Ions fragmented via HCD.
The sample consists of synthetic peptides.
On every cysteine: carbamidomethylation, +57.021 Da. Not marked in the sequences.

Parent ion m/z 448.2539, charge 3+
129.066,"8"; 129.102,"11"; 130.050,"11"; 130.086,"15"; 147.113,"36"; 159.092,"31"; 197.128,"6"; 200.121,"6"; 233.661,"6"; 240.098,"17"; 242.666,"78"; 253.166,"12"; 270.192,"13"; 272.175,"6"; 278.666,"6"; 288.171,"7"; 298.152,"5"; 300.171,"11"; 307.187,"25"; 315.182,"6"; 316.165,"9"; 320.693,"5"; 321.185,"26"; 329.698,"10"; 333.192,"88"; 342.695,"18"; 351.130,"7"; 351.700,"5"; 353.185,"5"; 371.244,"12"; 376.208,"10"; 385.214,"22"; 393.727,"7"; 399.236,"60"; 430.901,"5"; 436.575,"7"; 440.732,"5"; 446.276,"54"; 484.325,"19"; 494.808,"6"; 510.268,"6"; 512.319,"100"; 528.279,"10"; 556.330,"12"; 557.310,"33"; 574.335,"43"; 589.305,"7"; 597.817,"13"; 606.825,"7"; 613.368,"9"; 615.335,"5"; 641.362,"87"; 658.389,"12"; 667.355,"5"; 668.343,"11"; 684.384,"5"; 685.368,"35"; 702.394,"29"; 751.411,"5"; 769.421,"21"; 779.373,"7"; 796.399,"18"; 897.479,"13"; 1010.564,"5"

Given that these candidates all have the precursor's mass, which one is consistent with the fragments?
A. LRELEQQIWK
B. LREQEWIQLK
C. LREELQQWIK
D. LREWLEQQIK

Option A.

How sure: 0.99
Peaks accounted for: y1 147.11, y2 333.19, y3 446.28, y4 574.34, y5 702.39, y5++ 351.70, y9++ 615.34, b2 270.19, b3 399.24, b3++ 200.12, b4 512.32, b5 641.36, b5++ 321.19, b6 769.42, b6++ 385.21, b7 897.48, b8 1010.56, y1-H2O 129.10, y1-NH3 130.09, y2-H2O 315.18, y2-NH3 316.17, y4-NH3 557.31, y5-NH3 685.37, y8-H2O++ 528.28, y9-NH3++ 606.83, b2-NH3 253.17, b6-H2O 751.41, b6-H2O++ 376.21, b7-NH3++ 440.73, a3 371.24, a4 484.33, a5 613.37, int(IW-CO) 272.18, int(IW) 300.17, imm W 159.09